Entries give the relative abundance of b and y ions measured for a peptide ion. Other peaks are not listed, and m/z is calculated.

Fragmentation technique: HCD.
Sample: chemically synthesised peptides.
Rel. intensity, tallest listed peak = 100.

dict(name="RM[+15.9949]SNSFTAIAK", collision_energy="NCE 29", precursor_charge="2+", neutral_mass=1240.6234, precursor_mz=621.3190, masses=[147.113, 218.150, 331.234, 402.271, 420.687, 456.206, 503.319, 512.748, 592.251, 739.319, 840.367, 911.404, 1024.488, 1095.525], heights=[43, 71, 15, 10, 18, 15, 6, 4, 4, 10, 15, 100, 52, 35], label=["y1", "y2", "y3", "y4", "b7 2+", "b8 2+", "y5", "b9 2+", "b5", "b6", "b7", "b8", "b9", "b10"])

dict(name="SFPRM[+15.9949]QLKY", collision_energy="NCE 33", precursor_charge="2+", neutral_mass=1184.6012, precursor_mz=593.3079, masses=[182.081, 235.108, 310.176, 382.181, 423.260, 476.258, 488.262, 502.771, 549.792, 635.297, 763.356, 876.440, 951.508, 1004.535], heights=[41, 56, 79, 8, 6, 67, 10, 12, 11, 7, 61, 100, 68, 7], label=["y1", "b2", "y2", "b6 2+", "y3", "y7 2+", "b4", "b8 2+", "y8 2+", "b5", "b6", "b7", "y7", "b8"])

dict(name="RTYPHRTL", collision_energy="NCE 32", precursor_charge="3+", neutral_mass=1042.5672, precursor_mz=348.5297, masses=[132.102, 233.150, 258.156, 263.658, 312.185, 328.169, 389.251, 406.220, 421.219, 518.272, 526.310, 623.362, 655.331], heights=[2, 3, 70, 9, 19, 5, 39, 4, 100, 7, 91, 41, 6], label=["y1", "y2", "b2", "y4 2+", "y5 2+", "b5 2+", "y3", "b6 2+", "b3", "b4", "y4", "y5", "b5"])

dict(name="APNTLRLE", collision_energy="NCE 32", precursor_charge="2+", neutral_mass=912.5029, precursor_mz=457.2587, masses=[148.060, 169.097, 261.145, 327.190, 417.246, 421.740, 530.330, 631.377, 653.373, 745.420, 842.473], heights=[5, 11, 4, 1, 14, 49, 21, 45, 1, 100, 11], label=["y1", "b2", "y2", "b6 2+", "y3", "y7 2+", "y4", "y5", "b6", "y6", "y7"])

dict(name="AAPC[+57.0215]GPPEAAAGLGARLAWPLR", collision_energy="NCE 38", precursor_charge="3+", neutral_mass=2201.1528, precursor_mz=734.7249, masses=[143.081, 175.119, 240.134, 288.203, 385.256, 457.186, 571.335, 605.364, 640.883, 642.372, 676.401, 711.920, 755.456, 776.441, 824.968, 873.494, 902.005, 982.020, 1030.547], heights=[3, 23, 1, 1, 8, 1, 4, 4, 7, 3, 11, 31, 5, 15, 62, 53, 100, 39, 8], label=["b2", "y1", "b3", "y2", "y3", "b5", "y4", "y11 2+", "y12 2+", "y5", "y13 2+", "y14 2+", "y6", "y15 2+", "y16 2+", "y17 2+", "y18 2+", "y19 2+", "y20 2+"])